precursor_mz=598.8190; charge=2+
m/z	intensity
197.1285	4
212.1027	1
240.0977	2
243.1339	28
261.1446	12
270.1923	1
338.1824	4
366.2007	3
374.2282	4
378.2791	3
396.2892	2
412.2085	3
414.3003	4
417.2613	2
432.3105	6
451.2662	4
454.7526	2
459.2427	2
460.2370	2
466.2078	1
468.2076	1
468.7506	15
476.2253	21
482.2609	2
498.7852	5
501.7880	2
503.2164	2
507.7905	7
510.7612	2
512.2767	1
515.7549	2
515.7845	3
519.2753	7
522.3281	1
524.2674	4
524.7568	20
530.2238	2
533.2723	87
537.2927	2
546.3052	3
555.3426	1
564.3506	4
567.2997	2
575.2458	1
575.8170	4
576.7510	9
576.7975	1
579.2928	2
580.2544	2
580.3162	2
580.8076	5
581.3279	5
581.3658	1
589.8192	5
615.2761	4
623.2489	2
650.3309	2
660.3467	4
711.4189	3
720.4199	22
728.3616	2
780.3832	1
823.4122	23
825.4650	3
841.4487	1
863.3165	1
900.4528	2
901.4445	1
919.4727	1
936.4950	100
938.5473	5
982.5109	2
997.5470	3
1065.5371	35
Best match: RLFENYIEL (0.99)
PTMs: none; Elemental formula: C56H85N13O16; Intensity explained: 65%; Cleavages seen: 7 of 8; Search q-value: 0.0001; Taxon: Homo sapiens
What each peak is:
243.1339	y2-H2O
261.1446	y2
270.1923	b2
374.2282	y3
412.2085	b6^2
417.2613	b3
460.2370	b7-NH3^2
468.7506	b7^2
524.2674	b8-H2O^2
524.7568	b8-NH3^2
533.2723	b8^2
537.2927	y4
546.3052	b4
589.8192	precursor-H2O^2
660.3467	b5
780.3832	y6
823.4122	b6
919.4727	b7-NH3
936.4950	b7
1065.5371	b8

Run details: The sample was taken from Homo sapiens. These peptides were analyzed without prior protease digestion. For these spectra the fragmentation method was CID.